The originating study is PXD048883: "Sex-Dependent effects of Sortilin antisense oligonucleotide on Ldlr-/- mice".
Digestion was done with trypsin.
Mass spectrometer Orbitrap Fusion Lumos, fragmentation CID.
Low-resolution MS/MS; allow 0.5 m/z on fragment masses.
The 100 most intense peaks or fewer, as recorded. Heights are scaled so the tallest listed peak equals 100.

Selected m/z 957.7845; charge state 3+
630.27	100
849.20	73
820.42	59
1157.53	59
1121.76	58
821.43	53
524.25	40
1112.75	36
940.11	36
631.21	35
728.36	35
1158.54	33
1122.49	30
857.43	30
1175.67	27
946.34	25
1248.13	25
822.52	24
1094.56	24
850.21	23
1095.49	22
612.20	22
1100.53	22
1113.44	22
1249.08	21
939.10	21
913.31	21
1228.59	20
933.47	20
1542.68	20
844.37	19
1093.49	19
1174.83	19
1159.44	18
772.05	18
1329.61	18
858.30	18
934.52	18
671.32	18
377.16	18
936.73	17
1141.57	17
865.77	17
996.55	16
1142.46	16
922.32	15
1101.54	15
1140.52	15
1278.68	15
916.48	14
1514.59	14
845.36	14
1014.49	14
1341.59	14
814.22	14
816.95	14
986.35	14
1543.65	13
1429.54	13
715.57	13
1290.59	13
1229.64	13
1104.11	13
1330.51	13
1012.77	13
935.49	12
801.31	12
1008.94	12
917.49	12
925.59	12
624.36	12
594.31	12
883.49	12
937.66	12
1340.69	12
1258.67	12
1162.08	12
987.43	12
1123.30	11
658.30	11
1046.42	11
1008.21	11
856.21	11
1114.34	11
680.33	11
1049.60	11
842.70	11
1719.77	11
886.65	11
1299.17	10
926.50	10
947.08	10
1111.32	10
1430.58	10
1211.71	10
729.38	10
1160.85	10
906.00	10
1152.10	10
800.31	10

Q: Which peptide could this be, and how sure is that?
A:
* MGPSSAVPGDSMQLAITAGNEEGFFTTR	99%

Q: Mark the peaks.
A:
ion	m/z
y3	377.16
y4	524.25
b7	630.27
b7 M+1	631.21
y5	671.32
b15++	715.57
y6	728.36
y6 M+1	729.38
b16++	772.05
b18-H2O++	849.20
y7	857.43
y7 M+1	858.30
b19++	886.65
b11 or y8	986.35
b21++	1008.21
y9	1100.53
y9 M+1	1101.54
y21-H2O++	1112.75
y21++	1121.76
y10-NH3	1140.52
y10	1157.53
y10 M+1	1158.54
y11	1228.59
y11 M+1	1229.64
b25++	1248.13
y12	1329.61
y12 M+1	1330.51
b16	1542.68
b16 M+1	1543.65

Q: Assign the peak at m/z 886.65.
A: The m/z 886.65 peak is b19++, meaning the first 19 residues (MGPSSAVPGDSMQLAITAG), charge 2+.

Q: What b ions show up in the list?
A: b7, b15, b16, b19, b21 and b25.

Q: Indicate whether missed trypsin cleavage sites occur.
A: None.

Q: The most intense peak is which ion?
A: The signal at m/z 630.27 corresponds to b7, namely the first 7 residues (MGPSSAV), charge 1+.